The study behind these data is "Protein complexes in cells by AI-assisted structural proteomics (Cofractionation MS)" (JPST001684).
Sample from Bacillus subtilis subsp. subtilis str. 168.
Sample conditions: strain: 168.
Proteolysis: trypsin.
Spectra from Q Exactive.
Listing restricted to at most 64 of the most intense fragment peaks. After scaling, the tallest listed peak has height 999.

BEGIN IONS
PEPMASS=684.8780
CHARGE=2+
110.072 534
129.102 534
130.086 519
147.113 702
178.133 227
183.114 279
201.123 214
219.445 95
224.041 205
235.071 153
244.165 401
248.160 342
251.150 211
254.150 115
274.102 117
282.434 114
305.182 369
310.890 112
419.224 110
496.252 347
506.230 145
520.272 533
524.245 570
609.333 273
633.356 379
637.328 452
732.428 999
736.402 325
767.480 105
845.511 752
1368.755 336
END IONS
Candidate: LSADHLVITNGTK, probability 0.99
Share of listed intensity explained: 90%
Bond coverage: 9 of 12
Protein's organism: Bacillus subtilis
Ions assigned: 732.428 y7 | 845.511 y8 | 147.113 y1 | 524.245 b5 | 110.072 imm. H | 129.102 y1-18 | 520.272 y5 | 130.086 y1-17 | 637.328 b6 | 244.165 a3 | 633.356 y6 | 305.182 y3 | 496.252 a5 | 248.160 y2 | 1368.755 precursor | 736.402 b7 | 183.114 b2-18 | 609.333 a6 | 201.123 b2 | 251.150 int HL | 506.230 b5-18 | 274.102 int SAD | 254.150 b3-18 | 419.224 y4